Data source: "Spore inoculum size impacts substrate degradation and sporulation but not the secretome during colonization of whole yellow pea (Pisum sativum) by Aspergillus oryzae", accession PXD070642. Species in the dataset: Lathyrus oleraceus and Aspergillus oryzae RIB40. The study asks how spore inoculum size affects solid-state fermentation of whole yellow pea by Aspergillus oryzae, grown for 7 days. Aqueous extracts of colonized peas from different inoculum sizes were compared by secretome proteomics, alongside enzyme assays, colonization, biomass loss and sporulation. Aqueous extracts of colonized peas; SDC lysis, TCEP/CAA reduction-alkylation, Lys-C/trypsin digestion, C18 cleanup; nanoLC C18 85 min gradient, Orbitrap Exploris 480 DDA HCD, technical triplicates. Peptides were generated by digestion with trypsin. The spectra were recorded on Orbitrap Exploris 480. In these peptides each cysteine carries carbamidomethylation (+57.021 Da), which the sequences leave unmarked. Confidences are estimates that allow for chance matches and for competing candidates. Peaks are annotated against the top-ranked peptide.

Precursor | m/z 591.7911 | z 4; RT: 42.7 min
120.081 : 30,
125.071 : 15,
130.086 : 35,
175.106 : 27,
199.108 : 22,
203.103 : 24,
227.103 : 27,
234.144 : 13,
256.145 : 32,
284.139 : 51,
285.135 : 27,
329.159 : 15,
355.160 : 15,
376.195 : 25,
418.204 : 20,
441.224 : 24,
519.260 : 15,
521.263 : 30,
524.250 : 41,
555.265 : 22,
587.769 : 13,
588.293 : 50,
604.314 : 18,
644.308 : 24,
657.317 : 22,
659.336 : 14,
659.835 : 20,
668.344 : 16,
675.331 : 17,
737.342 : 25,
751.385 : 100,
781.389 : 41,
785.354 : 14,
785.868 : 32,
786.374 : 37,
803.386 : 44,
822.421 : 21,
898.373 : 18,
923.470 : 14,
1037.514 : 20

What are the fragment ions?
120.081 → imm F
199.108 → int PE-CO
227.103 → int PE
285.135 → b2
329.159 → b6-H2O^2
355.160 → int QPE
376.195 → y7^2
418.204 → y4
441.224 → b4
519.260 → y10^2
521.263 → y15^3
555.265 → y5
588.293 → b5
604.314 → y12^2
657.317 → b6-H2O
659.336 → y13-H2O^2
659.835 → y13-NH3^2
668.344 → y13^2
675.331 → b6
751.385 → y7
781.389 → y15^2
803.386 → b7
822.421 → y8
923.470 → y9
1037.514 → y10

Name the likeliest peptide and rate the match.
{"HFVGFSQPEQGLNTAPVHGGER": 0.99}

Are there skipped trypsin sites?
No site was missed.

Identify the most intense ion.
m/z 751.385 is y7: the last 7 residues (PVHGGER), charge 1+.

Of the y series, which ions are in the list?
y4, y5, y7, y8, y9, y10, y12, y13 and y15.